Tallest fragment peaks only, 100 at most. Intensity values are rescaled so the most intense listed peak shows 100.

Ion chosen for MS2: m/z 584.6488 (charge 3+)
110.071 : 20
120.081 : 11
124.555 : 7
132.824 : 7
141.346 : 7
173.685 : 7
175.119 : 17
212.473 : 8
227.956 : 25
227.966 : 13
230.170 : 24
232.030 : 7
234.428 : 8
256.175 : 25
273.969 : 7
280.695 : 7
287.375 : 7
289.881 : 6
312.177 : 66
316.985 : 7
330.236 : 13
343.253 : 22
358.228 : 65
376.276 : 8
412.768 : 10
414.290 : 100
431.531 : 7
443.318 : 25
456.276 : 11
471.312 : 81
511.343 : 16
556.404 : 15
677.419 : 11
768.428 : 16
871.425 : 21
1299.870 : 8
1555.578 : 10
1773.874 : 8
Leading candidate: [+229.1629]-LAPPC[+57.0215]LTELTDHR
Probability correct: 0.99
Theoretical neutral mass: 1750.9239 Da | Error: +0.4 ppm | Intensity explained: 41% | Species: Drosophila melanogaster | Order taken from the database: P4-C5, T7-D11
Matched peaks: imm. H at 110.071, y1 at 175.119, intact tag at 230.170, y2 at 312.177, b1 at 343.253, b2 at 414.290, b3 at 511.343, b5 at 768.428, y7 at 871.425

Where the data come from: Organism: Drosophila melanogaster. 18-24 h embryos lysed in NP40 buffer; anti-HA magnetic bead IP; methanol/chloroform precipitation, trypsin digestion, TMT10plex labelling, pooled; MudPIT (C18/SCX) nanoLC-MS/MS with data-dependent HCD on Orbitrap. Experimental condition: material: embryos; time: 18-24 h after egg laying; extract: anti-HA immunoprecipitation; mixed conditions: BRWD3-HA IP and Oregon-R control IP, 3 replicates each. Enzymatic digestion was performed using trypsin. These are HCD spectra acquired on Orbitrap Fusion.